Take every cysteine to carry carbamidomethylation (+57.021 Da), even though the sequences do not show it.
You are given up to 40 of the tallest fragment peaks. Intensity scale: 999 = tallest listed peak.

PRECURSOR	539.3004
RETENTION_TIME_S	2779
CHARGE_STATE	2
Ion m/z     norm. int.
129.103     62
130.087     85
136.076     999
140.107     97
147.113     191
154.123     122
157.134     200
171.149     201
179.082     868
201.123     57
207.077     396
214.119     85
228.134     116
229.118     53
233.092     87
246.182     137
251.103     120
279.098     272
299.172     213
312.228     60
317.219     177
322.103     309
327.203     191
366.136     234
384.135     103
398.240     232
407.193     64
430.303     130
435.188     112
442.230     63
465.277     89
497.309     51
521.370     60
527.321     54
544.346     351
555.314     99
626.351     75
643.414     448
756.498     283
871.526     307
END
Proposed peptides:
1. [+43.0058]-YDLVNLAVK [0.85]
PTMs: carbamylation on the N-terminus; Monoisotopic mass: 1076.5866 Da; Share of listed intensity explained: 76%; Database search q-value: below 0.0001; Observed mass: 1076.586 Da; Order not fixed by the main ion series: none
Labelled peaks: 136.076 -> imm. Y, 179.082 -> a(1), 643.414 -> y(6), 207.077 -> b(1), 544.346 -> y(5), 322.103 -> b(2), 871.526 -> y(8), 756.498 -> y(7), 398.240 -> VNLA internal, 299.172 -> NLA internal, 147.113 -> y(1), 327.203 -> LVN internal, 317.219 -> y(3), 246.182 -> y(2), 430.303 -> y(4), 228.134 -> NL internal, 435.188 -> b(3), 130.087 -> y(1)-17, 214.119 -> VN internal, 407.193 -> a(3), 442.230 -> DLVN internal, 129.103 -> y(1)-18, 201.123 -> DL-28 internal, 527.321 -> y(5)-17, 229.118 -> DL internal

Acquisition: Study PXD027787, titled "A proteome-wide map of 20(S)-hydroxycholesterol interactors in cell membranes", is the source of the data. The sample material stems from Mus musculus. Conditions of this sample: strain: NIH3T3; material: cell lysate; extract: biotinylated 20(S)-hydroxycholesterol probe pulldown. The peptides result from digestion with trypsin. Fragmentation method: HCD.